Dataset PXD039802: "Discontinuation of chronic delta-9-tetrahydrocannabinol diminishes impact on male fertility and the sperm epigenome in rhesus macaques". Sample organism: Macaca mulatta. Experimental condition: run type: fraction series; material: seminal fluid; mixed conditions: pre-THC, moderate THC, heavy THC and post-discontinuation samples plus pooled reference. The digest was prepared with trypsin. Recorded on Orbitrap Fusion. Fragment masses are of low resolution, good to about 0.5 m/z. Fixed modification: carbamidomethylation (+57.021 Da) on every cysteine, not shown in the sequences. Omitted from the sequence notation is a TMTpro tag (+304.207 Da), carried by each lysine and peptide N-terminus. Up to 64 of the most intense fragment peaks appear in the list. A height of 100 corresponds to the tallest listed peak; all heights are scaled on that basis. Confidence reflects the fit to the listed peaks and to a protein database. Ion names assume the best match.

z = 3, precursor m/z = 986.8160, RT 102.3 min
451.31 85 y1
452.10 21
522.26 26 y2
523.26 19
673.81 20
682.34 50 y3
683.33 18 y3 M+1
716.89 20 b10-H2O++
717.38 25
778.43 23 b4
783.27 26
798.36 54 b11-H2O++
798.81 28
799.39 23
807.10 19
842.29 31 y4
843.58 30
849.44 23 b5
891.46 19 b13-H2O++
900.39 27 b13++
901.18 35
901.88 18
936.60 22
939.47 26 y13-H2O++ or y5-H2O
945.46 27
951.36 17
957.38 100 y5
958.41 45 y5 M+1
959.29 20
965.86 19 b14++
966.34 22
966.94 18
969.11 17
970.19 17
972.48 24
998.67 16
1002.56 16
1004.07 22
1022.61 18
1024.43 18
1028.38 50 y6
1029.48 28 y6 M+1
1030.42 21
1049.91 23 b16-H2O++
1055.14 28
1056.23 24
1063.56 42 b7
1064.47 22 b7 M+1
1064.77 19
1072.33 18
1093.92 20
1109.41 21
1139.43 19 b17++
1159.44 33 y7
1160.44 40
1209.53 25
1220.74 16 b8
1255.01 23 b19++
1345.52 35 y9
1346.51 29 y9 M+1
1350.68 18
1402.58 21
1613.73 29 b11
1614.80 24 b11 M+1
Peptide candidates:
* LCTVATLR[Deamidated]ETYGEMADCCAK	highly likely, 90%
Formula: C111[13C]14H206N28[15N]4O41S4
Theoretical neutral mass: 2957.4252 Da
Precursor mass error: +0.3 ppm
Share of listed intensity explained: 54%
Bond coverage: 12 of 19
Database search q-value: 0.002
Observed mass: 2957.426 Da